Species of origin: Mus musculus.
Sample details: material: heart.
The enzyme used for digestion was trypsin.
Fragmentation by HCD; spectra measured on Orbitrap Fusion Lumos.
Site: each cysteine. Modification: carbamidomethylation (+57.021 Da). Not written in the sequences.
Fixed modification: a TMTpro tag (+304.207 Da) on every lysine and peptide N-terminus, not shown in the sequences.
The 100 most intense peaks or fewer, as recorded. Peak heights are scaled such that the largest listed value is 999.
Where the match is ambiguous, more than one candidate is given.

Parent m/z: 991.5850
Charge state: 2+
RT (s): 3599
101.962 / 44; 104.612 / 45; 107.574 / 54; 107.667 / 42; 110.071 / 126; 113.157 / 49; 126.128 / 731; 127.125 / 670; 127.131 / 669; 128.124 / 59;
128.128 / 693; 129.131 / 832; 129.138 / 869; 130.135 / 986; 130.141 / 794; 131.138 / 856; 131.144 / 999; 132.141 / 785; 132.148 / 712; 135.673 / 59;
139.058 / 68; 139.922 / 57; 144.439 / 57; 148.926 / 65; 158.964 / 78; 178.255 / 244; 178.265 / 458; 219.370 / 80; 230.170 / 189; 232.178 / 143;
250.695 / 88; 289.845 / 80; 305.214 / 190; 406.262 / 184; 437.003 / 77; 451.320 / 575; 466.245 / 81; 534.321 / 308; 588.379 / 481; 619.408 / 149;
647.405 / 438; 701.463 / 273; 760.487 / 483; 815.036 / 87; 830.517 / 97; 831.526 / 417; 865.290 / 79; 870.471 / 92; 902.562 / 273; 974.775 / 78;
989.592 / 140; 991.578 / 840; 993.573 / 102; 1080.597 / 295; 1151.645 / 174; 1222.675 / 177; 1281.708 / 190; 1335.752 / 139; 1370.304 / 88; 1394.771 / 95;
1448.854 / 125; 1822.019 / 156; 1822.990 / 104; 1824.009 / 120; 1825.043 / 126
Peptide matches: {"TQILAASYELHK": 0.99}
PTMs: only the fixed ones; Chemical formula: C78[13C]14H150N18[15N]4O25; Cleavages seen: 10 of 11; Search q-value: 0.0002; Protein's organism: Mus musculus
Assigned peaks:
110.07 → imm H
126.13 → reporter ion
127.13 → reporter ion
127.13 → reporter ion
128.12 → reporter ion
128.13 → reporter ion
129.13 → reporter ion
129.14 → reporter ion
130.14 → reporter ion
130.14 → reporter ion
131.14 → reporter ion
131.14 → reporter ion
132.14 → reporter ion
132.15 → reporter ion
305.21 → tag ion
406.26 → b1
451.32 → y1
534.32 → b2
588.38 → y2
619.41 → a3
647.41 → b3
701.46 → y3
760.49 → b4
831.53 → b5
902.56 → b6
989.59 → b7
991.58 → precursor 2+
993.57 → y5
1080.60 → y6
1151.65 → y7
1222.68 → y8
1281.71 → b9
1335.75 → y9
1394.77 → b10
1448.85 → y10